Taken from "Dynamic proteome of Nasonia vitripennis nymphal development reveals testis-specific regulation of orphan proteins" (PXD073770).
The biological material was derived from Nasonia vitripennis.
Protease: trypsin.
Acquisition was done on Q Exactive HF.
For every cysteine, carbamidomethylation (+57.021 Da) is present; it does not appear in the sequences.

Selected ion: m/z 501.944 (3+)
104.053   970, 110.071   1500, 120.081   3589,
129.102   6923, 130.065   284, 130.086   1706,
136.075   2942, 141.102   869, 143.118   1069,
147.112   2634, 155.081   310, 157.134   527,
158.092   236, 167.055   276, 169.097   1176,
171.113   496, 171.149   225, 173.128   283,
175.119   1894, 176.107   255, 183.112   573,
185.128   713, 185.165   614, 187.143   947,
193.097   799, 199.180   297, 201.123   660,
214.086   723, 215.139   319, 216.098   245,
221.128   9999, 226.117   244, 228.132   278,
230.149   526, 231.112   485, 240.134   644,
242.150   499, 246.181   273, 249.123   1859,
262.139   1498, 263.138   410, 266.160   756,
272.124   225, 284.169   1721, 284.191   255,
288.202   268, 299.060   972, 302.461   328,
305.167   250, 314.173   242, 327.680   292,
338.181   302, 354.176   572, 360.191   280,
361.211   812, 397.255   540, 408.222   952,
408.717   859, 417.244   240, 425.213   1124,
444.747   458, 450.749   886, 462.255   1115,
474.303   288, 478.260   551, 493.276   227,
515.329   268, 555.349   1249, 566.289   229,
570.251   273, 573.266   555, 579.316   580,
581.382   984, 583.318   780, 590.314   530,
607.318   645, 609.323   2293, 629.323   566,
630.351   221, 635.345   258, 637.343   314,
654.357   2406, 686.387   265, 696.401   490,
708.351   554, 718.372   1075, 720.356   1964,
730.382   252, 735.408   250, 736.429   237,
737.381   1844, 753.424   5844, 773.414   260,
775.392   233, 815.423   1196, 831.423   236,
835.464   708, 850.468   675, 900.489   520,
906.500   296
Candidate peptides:
#1 TKPAANALQFTVDK	very high
Explained intensity: 35%; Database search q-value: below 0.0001; Protein: Ribonucleoside-diphosphate reductase (A0A7M7PXA7); Location: 748-761; Neutral mass: 1502.810 Da
Fragment matches: y1 = 147.112; y2 = 262.139; y3 = 361.211; y4 = 462.255; y5 = 609.323; y5 2+ = 305.167; y6 = 737.381; y7 = 850.468; b2 = 230.149; b6 = 583.318; b7 = 654.357; b7 2+ = 327.680; y1-H2O = 129.102; y1-NH3 = 130.086; y6-NH3 = 720.356; y6-H2O 2+ = 360.191; y12-NH3 2+ = 629.323; b6-NH3 = 566.289; internal PAA = 240.134; internal PAAN = 354.176; internal PAANA = 425.213; imm(F) = 120.081
Further peaks fit a co-eluting peptide: TFGDALIHK, 2+, precursor 501.27. Ions: b2 = 249.123; y2 = 284.169; y3 = 397.255; y6 = 696.401; b7 = 718.372; y7 = 753.424; y8 = 900.489